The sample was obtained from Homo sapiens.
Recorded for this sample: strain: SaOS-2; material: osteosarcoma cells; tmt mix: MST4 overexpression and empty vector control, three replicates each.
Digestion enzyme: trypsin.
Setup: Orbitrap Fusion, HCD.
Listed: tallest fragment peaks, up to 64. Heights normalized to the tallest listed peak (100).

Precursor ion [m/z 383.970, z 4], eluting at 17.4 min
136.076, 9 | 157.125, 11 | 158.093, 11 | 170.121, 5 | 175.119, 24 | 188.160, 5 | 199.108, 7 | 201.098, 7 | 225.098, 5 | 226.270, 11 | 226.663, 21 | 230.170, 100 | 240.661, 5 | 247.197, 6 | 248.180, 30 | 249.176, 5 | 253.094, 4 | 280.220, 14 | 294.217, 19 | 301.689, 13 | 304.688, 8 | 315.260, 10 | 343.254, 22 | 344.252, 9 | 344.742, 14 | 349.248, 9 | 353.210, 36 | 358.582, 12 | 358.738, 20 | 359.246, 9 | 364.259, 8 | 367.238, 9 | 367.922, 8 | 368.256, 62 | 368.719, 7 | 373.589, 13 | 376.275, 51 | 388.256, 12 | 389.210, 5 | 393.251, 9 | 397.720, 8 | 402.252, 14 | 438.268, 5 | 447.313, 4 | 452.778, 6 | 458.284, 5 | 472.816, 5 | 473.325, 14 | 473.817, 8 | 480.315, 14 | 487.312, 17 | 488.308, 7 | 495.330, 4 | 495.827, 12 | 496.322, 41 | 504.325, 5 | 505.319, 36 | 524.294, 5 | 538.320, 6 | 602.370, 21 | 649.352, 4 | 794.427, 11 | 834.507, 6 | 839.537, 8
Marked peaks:
m/z 230.170: tag ion
m/z 376.275: y_1
m/z 505.319: y_2
m/z 343.254: b_1
m/z 602.370: y_3
m/z 487.312: y_2-H2O
m/z 480.315: b_2
m/z 301.689: y_3(2+)
m/z 794.427: b_5
m/z 315.260: a_1
m/z 359.246: y_1-NH3
m/z 304.688: b_3(2+)
m/z 397.720: b_5(2+)
m/z 389.210: b_5-NH3(2+)
m/z 240.661: b_2(2+)
Interpretation: [+229.1629]-LHQADHPEK[+229.1629] (almost certain, 99%)
Modified residues: a TMT 6/10/11-plex tag on the N-terminus and a TMT 6/10/11-plex tag on K9
Chemical formula: C62[13C]8H111N17[15N]2O19
Calculated mass: 1531.8513 Da
Explained intensity: 36%
Cleavages seen: 7 of 8
Protein match: Zinc finger protein 64 (ZFP64, Q9NTW7)
Species: Homo sapiens
Neutral mass: 1531.851 Da
Residues whose order the peaks leave open: A4-D5